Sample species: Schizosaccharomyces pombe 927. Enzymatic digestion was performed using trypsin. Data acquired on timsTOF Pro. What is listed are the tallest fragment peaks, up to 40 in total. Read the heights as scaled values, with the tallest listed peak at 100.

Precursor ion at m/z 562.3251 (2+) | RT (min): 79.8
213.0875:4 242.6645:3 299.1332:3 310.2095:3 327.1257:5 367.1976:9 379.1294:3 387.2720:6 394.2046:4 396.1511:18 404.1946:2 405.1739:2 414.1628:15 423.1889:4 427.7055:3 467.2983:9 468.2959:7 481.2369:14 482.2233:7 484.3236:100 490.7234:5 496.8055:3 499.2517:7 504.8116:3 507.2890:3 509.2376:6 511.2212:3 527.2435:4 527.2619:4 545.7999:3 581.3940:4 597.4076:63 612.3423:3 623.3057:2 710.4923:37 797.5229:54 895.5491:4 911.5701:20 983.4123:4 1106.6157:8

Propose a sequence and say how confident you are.
DPNSLLPVLR (confidence 99%)

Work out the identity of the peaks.
| m/z | ion |
|---|---|
| 387.2720 | y3 |
| 484.3236 | y4 |
| 597.4076 | y5 |
| 710.4923 | y6 |
| 797.5229 | y7 |
| 911.5701 | y8 |
| 504.8116 | y9²⁺ |
| 213.0875 | b2 |
| 327.1257 | b3 |
| 414.1628 | b4 |
| 527.2435 | b5 |
| 467.2983 | y4-NH3 |
| 396.1511 | b4-H2O |
| 509.2376 | b5-H2O |
| 623.3057 | b6-NH3 |
| 299.1332 | a3 |
| 499.2517 | a5 |
| 310.2095 | int(LPV) |

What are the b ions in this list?
b2, b3, b4 and b5.

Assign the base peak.
m/z 484.3236 is labelled y4, which refers to the last 4 residues (PVLR), charge 1+.

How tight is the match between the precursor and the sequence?
Compared with the calculated m/z (562.3271), the error amounts to -3.6 ppm.